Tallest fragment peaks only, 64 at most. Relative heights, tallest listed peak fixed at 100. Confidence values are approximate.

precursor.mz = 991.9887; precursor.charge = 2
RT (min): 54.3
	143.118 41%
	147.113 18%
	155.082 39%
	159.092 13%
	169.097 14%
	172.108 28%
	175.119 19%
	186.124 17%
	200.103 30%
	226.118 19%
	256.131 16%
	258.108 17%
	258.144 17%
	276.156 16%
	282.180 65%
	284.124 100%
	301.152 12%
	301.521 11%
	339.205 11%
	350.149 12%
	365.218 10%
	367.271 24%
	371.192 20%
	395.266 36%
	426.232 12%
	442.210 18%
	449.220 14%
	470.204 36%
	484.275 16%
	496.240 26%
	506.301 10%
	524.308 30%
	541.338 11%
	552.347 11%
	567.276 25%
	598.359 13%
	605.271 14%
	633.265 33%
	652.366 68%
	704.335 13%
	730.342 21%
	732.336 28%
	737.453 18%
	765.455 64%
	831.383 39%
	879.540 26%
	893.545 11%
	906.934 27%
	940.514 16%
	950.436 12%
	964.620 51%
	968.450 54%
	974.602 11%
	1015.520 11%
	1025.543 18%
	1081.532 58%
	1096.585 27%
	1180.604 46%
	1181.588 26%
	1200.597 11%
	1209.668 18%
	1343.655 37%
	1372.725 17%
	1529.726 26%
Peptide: GLPGEWYVIHTYAGYEK
Match probability: 0.99
PTMs: none | Theoretical neutral mass: 1981.9574 Da | Explained intensity: 43% | Bonds covered: 12 of 16 | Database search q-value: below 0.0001 | Protein match: Transcription termination/antitermination protein NusG (nusG, A0ABY6IDK1) | Taxon: Streptomyces peucetius | Stretches of unproven order: G1-L2, P3-E5, G14-Y15
Assignments:
y(1) +K	147.113
y(2) +E	276.156
y(4) +GY	496.240
y(5) +A	567.276
y(6) +Y	730.342
y(7) +T	831.383
y(8) +H	968.450
y(9) +I	1081.532
y(10) +V	1180.604
y(11) +Y	1343.655
y(12) +W	1529.726
y(15)(2+) +PGE	906.934
b(9)	1015.520
y(2)-18	258.144
y(8)-18	950.436
a(2)	143.118
int(PGE)	284.124
int(WYV)	449.220
int(PGEW)	470.204
int(PGEWY)	633.265
int(PGEWYV)	732.336
imm(W)	159.092
Looks chimeric with: SVSPQLYIASGISGAIQHR, charge 2, m/z 992.54; its peaks: y(1) 175.119, b(4) 371.192, y(10) 1025.543, y(11) 1096.585, y(12) 1209.668, y(13) 1372.725

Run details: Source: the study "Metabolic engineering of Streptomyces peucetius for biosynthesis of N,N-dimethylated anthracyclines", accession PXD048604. Species sampled: Streptomyces peucetius subsp. caesius. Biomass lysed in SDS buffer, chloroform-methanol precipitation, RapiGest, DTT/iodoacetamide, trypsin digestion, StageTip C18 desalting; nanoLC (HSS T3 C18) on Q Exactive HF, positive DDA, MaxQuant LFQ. Digested with trypsin. Precursors were fragmented using HCD; instrument: Q Exactive HF.